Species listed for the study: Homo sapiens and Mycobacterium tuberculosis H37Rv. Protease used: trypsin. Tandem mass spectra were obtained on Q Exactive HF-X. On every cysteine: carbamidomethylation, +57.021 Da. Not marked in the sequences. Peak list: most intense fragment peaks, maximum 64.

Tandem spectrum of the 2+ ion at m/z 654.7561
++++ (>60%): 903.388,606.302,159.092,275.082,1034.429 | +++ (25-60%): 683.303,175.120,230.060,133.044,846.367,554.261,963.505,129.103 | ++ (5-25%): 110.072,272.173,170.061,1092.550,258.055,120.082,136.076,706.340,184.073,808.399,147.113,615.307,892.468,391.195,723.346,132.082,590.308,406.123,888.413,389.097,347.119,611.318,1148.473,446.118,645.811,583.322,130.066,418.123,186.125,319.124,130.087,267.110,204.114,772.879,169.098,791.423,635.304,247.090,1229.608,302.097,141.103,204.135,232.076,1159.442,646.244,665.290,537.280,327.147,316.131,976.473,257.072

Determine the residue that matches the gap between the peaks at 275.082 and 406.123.
The spacing of 131.041 matches methionine (M), whose residue mass is 131.040.

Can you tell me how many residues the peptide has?
Residues: 10.

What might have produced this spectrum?
CNMGYEYSER
Est. probability: 99%

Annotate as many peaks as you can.
a1 (133.044) | Y immonium (136.076) | y1 (175.120) | a2 (247.090) | b2-H2O (257.072) | b2-NH3 (258.055) | b2 (275.082) | b3-NH3 (389.097) | y3 (391.195) | b3 (406.123) | b4-NH3 (446.118) | y4 (554.261) | precursor-NH3 2+ (646.244) | y5-H2O (665.290) | y5 (683.303) | y6 (846.367) | y7 (903.388) | y8 (1034.429) | y9 (1148.473)

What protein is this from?
Complement factor H (CFH, P08603, Homo sapiens), residues 237 to 246.

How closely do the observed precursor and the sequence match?
m/z calculated: 654.7528. Resulting error: +5.0 ppm.